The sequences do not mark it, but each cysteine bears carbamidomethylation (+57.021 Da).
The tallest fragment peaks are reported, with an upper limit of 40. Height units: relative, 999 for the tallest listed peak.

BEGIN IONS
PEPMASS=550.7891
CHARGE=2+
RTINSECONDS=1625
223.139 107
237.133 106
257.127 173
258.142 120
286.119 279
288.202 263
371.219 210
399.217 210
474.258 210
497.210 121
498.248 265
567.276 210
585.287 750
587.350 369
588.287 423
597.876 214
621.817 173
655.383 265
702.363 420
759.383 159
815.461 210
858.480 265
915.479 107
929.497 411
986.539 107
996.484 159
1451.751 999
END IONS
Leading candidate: NGNIDLADLR
Estimated confidence: good
Modified residues: none
Calculated mass: 1099.5622 Da
Precursor mass error: +1.3 ppm
Intensity explained: 36%
Bonds covered: 7 of 9
Protein: Glycine dehydrogenase (decarboxylating) (gcvP, A6TDR5)
Position in protein: 627-636
Protein's organism: Klebsiella pneumoniae
Precursor neutral mass: 1099.564 Da
Order not fixed by the main ion series: A7-D8, L9-R10
Matched peaks: 286.12: b3, 288.20: y2, 399.22: y7-H2O^2, 474.26: y4, 497.21: b5-NH3, 587.35: y5, 702.36: y6, 815.46: y7, 929.50: y8, 986.54: y9

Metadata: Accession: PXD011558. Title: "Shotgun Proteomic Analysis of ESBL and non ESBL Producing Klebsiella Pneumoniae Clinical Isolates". The origin of the sample is Klebsiella pneumoniae subsp. pneumoniae KP5-1. Proteins were digested with trypsin. Data acquired on TripleTOF 5600.